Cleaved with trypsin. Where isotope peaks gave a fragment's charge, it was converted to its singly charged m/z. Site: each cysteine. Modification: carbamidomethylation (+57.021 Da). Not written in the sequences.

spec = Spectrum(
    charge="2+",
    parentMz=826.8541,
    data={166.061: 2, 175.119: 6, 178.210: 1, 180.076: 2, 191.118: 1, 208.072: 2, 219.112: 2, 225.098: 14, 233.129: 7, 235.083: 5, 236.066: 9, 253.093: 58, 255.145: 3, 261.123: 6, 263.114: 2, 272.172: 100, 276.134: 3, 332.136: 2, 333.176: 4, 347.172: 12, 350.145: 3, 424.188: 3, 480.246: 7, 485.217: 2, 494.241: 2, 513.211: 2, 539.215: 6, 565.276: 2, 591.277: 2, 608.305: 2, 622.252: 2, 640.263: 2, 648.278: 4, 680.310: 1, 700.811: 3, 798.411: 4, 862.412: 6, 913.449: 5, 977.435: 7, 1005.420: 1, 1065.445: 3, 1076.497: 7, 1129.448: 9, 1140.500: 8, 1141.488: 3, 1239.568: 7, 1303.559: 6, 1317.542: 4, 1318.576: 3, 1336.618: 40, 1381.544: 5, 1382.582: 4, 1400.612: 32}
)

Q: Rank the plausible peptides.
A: DHPYYDTIM[Oxidation]NDPR (prob. 99%)

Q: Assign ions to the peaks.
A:
y1	175.119
a2	225.098
int PY-CO	233.129
b2-H2O	235.083
b2	253.093
y2-NH3	255.145
int PY	261.123
y2	272.172
b3-H2O	332.136
b3	350.145
int PYY	424.188
a4	485.217
b4	513.211
int PYYD	539.215
int PYYDT	640.263
y5	648.278
y11++	700.811
y7-CH4SO	798.411
y7	862.412
y8	977.435
y9-CH4SO	1076.497
y9	1140.500
y10-CH4SO	1239.568
y10	1303.559
b11-CH4SO	1317.542
y11-CH4SO	1336.618
b11	1381.544
y11	1400.612

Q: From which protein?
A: Phosphoglycerate mutase (LOC113503204, A0A7E5WJC3, Trichoplusia ni), residues 130 to 142.

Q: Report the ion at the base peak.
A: At m/z 272.172 the ion is y2, which denotes the last 2 residues (PR), charge 1+.

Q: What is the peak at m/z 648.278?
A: You are looking at y5 at m/z 648.278, which corresponds to the last 5 residues (MNDPR), charge 1+.

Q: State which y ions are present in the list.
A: y1, y2, y5, y7, y8, y9, y10 and y11.